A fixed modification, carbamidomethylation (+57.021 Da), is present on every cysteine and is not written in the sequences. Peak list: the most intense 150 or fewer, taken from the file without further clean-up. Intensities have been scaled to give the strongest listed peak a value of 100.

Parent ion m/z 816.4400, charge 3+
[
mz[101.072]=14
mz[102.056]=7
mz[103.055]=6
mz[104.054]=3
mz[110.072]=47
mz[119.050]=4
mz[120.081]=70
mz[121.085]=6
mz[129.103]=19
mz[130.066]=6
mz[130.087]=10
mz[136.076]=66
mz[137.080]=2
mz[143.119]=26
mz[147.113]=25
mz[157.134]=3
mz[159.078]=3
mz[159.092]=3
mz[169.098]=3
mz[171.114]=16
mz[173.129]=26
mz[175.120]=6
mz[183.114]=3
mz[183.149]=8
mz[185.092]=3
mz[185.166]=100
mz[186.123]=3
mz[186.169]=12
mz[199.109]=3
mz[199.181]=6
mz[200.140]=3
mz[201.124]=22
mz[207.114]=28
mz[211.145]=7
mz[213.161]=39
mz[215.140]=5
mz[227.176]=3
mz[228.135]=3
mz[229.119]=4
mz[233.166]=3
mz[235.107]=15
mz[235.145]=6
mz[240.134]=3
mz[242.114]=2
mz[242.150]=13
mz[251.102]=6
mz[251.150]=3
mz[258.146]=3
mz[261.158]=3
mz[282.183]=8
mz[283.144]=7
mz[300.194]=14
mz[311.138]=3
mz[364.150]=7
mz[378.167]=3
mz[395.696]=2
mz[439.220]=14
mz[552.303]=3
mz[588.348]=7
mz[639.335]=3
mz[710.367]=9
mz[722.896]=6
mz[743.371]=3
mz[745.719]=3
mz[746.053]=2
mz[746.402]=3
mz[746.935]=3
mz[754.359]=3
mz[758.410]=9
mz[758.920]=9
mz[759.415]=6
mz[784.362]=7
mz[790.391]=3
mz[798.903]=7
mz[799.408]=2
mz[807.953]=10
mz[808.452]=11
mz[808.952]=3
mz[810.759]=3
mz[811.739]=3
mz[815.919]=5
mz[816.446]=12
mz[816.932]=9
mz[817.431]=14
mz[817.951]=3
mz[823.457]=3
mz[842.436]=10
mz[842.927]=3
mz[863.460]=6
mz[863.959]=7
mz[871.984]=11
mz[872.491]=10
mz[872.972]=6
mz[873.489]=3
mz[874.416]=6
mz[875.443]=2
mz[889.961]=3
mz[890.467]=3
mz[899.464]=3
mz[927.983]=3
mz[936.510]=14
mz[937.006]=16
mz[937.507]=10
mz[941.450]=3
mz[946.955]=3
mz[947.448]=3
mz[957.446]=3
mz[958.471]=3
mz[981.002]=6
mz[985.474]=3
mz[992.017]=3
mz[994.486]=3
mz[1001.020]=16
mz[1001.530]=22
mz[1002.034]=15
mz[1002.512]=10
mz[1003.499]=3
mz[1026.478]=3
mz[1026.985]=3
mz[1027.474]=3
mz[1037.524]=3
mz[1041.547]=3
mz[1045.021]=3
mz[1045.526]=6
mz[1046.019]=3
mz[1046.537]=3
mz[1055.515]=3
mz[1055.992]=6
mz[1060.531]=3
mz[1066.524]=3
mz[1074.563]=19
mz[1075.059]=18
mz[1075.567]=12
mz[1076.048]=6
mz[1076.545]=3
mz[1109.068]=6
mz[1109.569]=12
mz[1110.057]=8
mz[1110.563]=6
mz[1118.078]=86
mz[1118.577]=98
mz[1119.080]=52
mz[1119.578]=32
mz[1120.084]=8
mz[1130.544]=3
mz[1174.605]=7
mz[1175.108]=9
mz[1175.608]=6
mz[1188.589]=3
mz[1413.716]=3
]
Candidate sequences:
#1 VISFEEQVASIRQHLASIYEK, probability 99%
Formula: C110H175N29O34; Theoretical neutral mass: 2446.2856 Da; Bond coverage: 15 of 20; Protein: COP9 signalosome complex subunit 4 (COPS4, Q9BT78); Position in protein: 96-116; Species: Homo sapiens; Observed mass: 2446.298 Da; Order not shown by the fragments: S10-H14, Y19-E20
Interpreted peaks: [(185.17, "a2"), (1118.58, "y19^2 13C"), (1118.08, "y19^2"), (120.08, "F immonium"), (136.08, "Y immonium"), (1119.08, "y19^2 13C2"), (110.07, "H immonium"), (213.16, "b2"), (1119.58, "y19^2 13C3"), (207.11, "int(SF-28)"), (173.13, "int(IS-28)"), (143.12, "int(VA-28)"), (147.11, "y1"), (1001.53, "y17^2 13C"), (201.12, "int(IS)"), (129.10, "y1-18"), (1074.56, "y18^2"), (1075.06, "y18^2 13C"), (937.01, "y16^2 13C"), (171.11, "int(VA)"), (1001.02, "y17^2"), (235.11, "int(SF)"), (1002.03, "y17^2 13C2"), (439.22, "y3"), (936.51, "y16^2"), (300.19, "b3"), (101.07, "Q immonium"), (186.17, "a2 13C"), (1109.57, "y19-17^2"), (1075.57, "y18^2 13C2"), (871.98, "y15^2"), (808.45, "y14^2 13C"), (872.49, "y15^2 13C"), (807.95, "y14^2"), (937.51, "y16^2 13C2"), (130.09, "y1-17"), (710.37, "y6"), (1175.11, "y20^2 13C"), (758.41, "y13^2"), (282.18, "b3-18"), (364.15, "int(SFE)"), (1174.61, "y20^2"), (102.06, "E immonium"), (863.96, "y15-17^2 13C"), (863.46, "y15-17^2"), (1109.07, "y19-18^2"), (121.09, "F immonium 13C"), (722.90, "y12^2"), (130.07, "y2-17^2"), (1175.61, "y20^2 13C2"), (992.02, "y17-18^2"), (258.15, "y2-18"), (808.95, "y14^2 13C2"), (810.76, "precursor-17^3"), (823.46, "y7"), (552.30, "y4"), (639.34, "y5"), (251.15, "int(HL)"), (228.14, "int(QV)"), (183.11, "int(IS-18)"), (1003.50, "b9"), (745.72, "y19^3"), (200.14, "int(QV-28)"), (159.08, "int(AS)"), (746.05, "y19^3 13C"), (137.08, "Y immonium 13C")]

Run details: Sample from Homo sapiens. Recorded for this sample: material: cells; extract: HLA class I bound peptides (immunoprecipitation); fraction: SCX fraction 3. For these spectra the fragmentation method was HCD.